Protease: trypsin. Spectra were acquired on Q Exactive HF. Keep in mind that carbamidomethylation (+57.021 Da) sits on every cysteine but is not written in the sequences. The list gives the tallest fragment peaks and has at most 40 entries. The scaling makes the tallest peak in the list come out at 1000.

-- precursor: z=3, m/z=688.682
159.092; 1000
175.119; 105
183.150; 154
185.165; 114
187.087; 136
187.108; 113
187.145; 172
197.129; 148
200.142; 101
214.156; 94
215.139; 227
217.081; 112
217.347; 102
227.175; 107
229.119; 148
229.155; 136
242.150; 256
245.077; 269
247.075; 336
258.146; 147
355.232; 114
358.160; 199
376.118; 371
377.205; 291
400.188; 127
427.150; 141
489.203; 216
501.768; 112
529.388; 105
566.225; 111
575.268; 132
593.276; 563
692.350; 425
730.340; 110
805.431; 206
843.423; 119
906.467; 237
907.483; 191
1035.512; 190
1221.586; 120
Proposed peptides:
1) MDEILQLWETLVSETEK (99%)
Chemical formula: C91H146N20O32S
Explained intensity: 78%
Matched peaks: 159.092 W immonium, 593.276 y5, 692.350 y6, 376.118 b3, 247.075 b2, 377.205 y3, 245.077 internal DE, 242.150 internal LQ, 906.467 y8, 215.139 internal TL, 489.203 b4, 805.431 y7, 358.160 internal DEI, 1035.512 y9, 187.145 internal TL-CO, 197.129 internal TL-H2O, 258.146 y2-H2O, 575.268 y5-H2O, 1221.586 y10, 843.423 b7, 355.232 internal ILQ, 187.108 internal VS, 217.081 internal SE, 730.340 b6, 227.175 internal IL, 214.156 internal LQ-CO